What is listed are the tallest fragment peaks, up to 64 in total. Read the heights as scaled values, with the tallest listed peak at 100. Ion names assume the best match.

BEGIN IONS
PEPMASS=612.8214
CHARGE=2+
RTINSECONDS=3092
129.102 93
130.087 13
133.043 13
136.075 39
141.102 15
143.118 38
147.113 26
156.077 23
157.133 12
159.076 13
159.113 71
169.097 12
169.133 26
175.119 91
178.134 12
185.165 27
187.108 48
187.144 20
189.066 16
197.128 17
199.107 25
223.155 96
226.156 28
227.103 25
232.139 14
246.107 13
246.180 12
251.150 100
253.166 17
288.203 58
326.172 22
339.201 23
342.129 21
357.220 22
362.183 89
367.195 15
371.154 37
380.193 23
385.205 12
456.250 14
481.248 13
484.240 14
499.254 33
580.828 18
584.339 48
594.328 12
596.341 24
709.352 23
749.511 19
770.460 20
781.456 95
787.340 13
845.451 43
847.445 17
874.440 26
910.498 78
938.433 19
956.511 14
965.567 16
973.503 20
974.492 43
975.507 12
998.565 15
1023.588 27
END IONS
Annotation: 175.119: y(1) +R; 845.451: y(7); 974.492: y(8) +E; 251.150: b(2) +HL; 380.193: b(3) +E; 781.456: y(7)-64; 910.498: y(8)-64; 1023.588: y(9)-64; 362.183: b(3)-18; 223.155: a(2); 580.828: precursor-64(2+); 326.172: int(EPV)
Best match: HLEPVIDM(ox)VR
Confidence in the match: 90%
Mods: oxidation on M8; Elemental formula: C53H89N15O16S; Explained intensity: 37%; Cleavages seen: 3 of 9; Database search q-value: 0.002; Source protein: Biotin synthase (bioB, Q1LS73); Species: Cupriavidus metallidurans

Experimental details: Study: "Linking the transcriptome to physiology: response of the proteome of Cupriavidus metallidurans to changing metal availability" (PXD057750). Source organism: Cupriavidus metallidurans CH34. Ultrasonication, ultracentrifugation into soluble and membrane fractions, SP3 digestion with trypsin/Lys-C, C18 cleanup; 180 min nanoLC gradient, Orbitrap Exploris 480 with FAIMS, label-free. Recorded for this sample: medium: Tris-buffered mineral salt medium with sodium gluconate. Cleaved with trypsin. Acquisition: HCD on Orbitrap Exploris 480.